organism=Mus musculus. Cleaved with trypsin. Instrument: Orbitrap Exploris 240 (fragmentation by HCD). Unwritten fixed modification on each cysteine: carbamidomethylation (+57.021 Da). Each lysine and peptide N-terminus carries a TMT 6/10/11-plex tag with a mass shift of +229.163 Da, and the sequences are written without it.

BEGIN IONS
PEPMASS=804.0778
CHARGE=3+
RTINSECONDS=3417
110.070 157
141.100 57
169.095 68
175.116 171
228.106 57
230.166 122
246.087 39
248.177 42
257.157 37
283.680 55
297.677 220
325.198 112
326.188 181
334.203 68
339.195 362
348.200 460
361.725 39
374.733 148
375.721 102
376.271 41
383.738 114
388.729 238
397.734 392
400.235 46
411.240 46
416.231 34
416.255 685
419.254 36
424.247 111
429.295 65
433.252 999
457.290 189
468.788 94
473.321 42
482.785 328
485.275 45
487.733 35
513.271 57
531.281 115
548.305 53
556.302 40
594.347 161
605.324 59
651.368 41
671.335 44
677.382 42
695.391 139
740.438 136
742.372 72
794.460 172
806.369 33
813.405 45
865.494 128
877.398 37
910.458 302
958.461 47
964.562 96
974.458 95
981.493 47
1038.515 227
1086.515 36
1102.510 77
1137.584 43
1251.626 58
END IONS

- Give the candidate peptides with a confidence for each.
  1) GGLHTVAVMNVGAPAAGM[Oxidation]N[Deamidated]AAVR (99%)

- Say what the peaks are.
    175.116 y1
  416.255 y4
  531.281 y5
  806.369 y8
  877.398 y9
  974.458 y10
  487.733 y10++
  1102.510 y12
  457.290 b3
  594.347 b4
  297.677 b4++
  695.391 b5
  348.200 b5++
  794.460 b6
  397.734 b6++
  865.494 b7
  433.252 b7++
  964.562 b8
  482.785 b8++
  548.305 b9++
  605.324 b10++
  257.157 y2-NH3
  671.335 y7-CH4SO
  742.372 y8-CH4SO
  813.405 y9-CH4SO
  910.458 y10-CH4SO
  981.493 y11-CH4SO
  1038.515 y12-CH4SO
  1137.584 y13-CH4SO
  1251.626 y14-CH4SO
  677.382 b5-H2O
  339.195 b5-H2O++
  388.729 b6-H2O++
  424.247 b7-H2O++
  429.295 a3
  141.100 int. AP-CO
  169.095 int. AP
  246.087 int. MN
  110.070 immonium H
  230.166 intact tag

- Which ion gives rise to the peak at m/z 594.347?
  You are looking at b4 at m/z 594.347, which corresponds to the first 4 residues (GGLH), charge 1+.

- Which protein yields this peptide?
  ATP-dependent 6-phosphofructokinase, muscle type (Pfkm, P47857), residues 398 to 420.

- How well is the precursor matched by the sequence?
  The computed m/z is 804.0893; the error is therefore -14.3 ppm.